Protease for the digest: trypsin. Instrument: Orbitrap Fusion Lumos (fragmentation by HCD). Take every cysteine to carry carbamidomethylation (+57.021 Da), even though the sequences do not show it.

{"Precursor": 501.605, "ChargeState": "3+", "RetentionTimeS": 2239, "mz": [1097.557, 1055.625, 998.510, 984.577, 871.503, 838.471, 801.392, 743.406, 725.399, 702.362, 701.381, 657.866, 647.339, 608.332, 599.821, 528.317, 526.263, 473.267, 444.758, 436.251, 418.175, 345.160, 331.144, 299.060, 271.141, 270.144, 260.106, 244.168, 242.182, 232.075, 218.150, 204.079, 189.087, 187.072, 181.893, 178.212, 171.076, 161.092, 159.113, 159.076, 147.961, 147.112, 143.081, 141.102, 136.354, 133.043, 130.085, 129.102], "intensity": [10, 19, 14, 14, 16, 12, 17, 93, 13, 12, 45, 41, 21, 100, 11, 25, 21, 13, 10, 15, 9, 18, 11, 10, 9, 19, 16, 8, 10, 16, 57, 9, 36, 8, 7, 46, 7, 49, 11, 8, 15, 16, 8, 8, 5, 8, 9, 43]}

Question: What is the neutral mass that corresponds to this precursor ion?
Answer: The expression (m/z − 1.00728) × 3 evaluates to 1501.793 Da.

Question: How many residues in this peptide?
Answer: Residue count: 13.

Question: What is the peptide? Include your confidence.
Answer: TSVCALKPK[+114.0429]ADAK (secure)

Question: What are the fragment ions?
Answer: 129.102 -> y1-H2O; 130.085 -> y1-NH3; 133.043 -> imm(C(cam)); 147.112 -> y1; 159.076 -> int(AD-CO); 161.092 -> a2; 171.076 -> b2-H2O; 187.072 -> int(AD); 189.087 -> b2; 204.079 -> int(CA-CO); 218.150 -> y2; 232.075 -> int(CA); 260.106 -> int(VC); 270.144 -> b3-H2O; 331.144 -> int(VCA); 345.160 -> int(CAL); 418.175 -> int(SVCA); 436.251 -> y7++; 526.263 -> int(PK[+114.0429]AD); 528.317 -> y9++; 599.821 -> y10-NH3++; 608.332 -> y10++; 657.866 -> y11++; 701.381 -> y12++; 725.399 -> y6-H2O; 743.406 -> y6; 871.503 -> y7; 984.577 -> y8; 1055.625 -> y9

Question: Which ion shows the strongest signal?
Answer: The peak at m/z 608.332 comes from y10++, that is, the last 10 residues (CALKPKADAK), charge 2+.

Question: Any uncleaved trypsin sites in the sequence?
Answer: No, none.

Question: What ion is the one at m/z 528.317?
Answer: That peak, m/z 528.317, is y9++: the last 9 residues (ALKPKADAK), charge 2+.